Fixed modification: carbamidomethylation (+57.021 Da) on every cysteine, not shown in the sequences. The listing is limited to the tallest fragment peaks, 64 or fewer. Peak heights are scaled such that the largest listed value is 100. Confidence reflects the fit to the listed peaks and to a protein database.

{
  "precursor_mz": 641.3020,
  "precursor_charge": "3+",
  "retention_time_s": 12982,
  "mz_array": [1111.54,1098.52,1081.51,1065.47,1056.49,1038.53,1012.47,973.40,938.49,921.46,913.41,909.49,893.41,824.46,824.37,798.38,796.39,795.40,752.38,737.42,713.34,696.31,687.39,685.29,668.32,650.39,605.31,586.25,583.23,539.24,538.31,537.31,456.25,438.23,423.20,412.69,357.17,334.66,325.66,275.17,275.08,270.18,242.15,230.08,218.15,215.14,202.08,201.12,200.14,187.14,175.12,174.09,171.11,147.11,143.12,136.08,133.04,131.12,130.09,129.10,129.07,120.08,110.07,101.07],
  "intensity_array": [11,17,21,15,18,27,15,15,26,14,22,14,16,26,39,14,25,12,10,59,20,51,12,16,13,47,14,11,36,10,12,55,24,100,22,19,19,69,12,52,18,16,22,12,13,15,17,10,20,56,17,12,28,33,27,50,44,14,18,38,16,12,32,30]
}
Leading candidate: DGIHCLQCNSSLVYGAK
Chance of being right: 99%
Elemental formula: C80H128N24O27S2
Calculated monoisotopic mass: 1920.8822 Da
Precursor mass error: +1.0 ppm
Residues whose order the peaks leave open: D1-H4, L12-V13
Peak identities:
  438.23 y4
  737.42 y7
  275.17 y3
  696.31 b6
  136.08 imm(Y)
  650.39 y6
  133.04 imm(C(cam))
  824.37 b7
  129.10 y1-18
  583.23 b5
  147.11 y1
  110.07 imm(H)
  101.07 imm(Q)
  171.11 internal GI
  143.12 internal GI-28
  824.46 y8
  938.49 y9
  242.15 internal LQ
  423.20 b4
  200.14 y2-18
  412.69 b7^2+
  130.09 y1-17
  275.08 internal CN
  1098.52 y10
  202.08 internal NS
  129.07 internal GA
  921.46 y9-17
  668.32 a6
  218.15 y2
  174.09 internal NS-28
  539.24 internal HCLQ
  201.12 y2-17

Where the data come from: Material from Homo sapiens was analysed. Sample details: material: ejaculated spermatozoa. The protease used was trypsin. Frag. method: HCD.